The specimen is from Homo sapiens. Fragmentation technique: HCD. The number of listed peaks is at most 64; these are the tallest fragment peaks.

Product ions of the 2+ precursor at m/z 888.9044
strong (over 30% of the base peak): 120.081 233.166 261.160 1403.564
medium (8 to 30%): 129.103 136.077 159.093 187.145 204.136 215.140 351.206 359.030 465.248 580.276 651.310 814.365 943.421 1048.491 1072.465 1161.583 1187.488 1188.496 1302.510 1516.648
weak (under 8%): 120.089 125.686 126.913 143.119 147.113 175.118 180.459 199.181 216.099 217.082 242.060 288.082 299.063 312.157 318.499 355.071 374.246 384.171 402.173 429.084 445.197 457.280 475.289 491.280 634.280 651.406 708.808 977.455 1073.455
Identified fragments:
120.081: imm. F
129.103: y1-H2O
136.077: imm. Y
147.113: y1
187.145: int. IT-CO
204.136: y2
215.140: int. IT
217.082: int. TD
233.166: a2
261.160: b2
351.206: y3
374.246: b3
445.197: int. ITDD
457.280: b4-H2O
465.248: y4
475.289: b4
580.276: y5
634.280: y6-NH3
651.310: y6
814.365: y7
943.421: y8
1072.465: y9
1187.488: y10
1188.496: y10 iso1
1302.510: y11
1403.564: y12
1516.648: y13
Rank 1: FLITDDEEYADNFGK (confidence 0.99)
Modifications: none
Chemical formula: C80H113N17O29
Monoisotopic mass: 1775.7890 Da
Precursor error: +2.9 ppm
Cleavages seen: 13 of 14
Order not fixed by the main ion series: F1-L2